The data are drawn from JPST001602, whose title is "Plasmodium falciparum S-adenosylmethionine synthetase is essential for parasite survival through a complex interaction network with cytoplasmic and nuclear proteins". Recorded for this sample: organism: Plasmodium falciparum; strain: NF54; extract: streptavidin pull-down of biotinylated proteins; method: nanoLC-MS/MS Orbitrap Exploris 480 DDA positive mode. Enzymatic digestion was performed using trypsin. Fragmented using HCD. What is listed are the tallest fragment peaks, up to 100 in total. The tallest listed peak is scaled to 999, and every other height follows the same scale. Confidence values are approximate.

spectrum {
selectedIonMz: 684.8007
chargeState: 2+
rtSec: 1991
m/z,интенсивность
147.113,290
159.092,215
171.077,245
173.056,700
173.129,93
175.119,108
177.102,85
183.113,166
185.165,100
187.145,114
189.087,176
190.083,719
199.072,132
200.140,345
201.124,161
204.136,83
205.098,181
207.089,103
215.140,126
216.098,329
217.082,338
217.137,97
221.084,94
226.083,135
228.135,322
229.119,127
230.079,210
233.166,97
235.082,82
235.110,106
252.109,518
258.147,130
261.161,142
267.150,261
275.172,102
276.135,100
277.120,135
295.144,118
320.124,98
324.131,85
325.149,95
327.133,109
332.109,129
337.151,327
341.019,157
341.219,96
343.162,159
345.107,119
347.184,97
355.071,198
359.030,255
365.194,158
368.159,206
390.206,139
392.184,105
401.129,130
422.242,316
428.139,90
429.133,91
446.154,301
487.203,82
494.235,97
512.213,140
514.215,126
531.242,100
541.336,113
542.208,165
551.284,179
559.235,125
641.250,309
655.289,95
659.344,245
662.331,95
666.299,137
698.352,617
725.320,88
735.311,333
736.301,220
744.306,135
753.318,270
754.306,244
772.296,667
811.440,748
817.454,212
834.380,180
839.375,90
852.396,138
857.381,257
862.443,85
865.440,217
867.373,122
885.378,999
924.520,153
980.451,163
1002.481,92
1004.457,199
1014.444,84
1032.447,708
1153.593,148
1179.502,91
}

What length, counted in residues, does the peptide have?
Residue count: 12.

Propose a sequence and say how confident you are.
TEHGSEMLFFGN
ID confidence: very strong, 99%

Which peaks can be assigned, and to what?
190.083 = y2, 337.151 = y3, 857.381 = y7, 368.159 = b3, 512.213 = b5, 641.250 = b6, 772.296 = b7, 885.378 = b8, 1032.447 = b9, 1179.502 = b10, 173.056 = y2-NH3, 320.124 = y3-NH3, 839.375 = y7-H2O, 867.373 = b8-H2O, 1014.444 = b9-H2O, 1004.457 = a9, 324.131 = int EHG

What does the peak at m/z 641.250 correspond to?
Ion b6 is the peak at m/z 641.250: the first 6 residues (TEHGSE), charge 1+.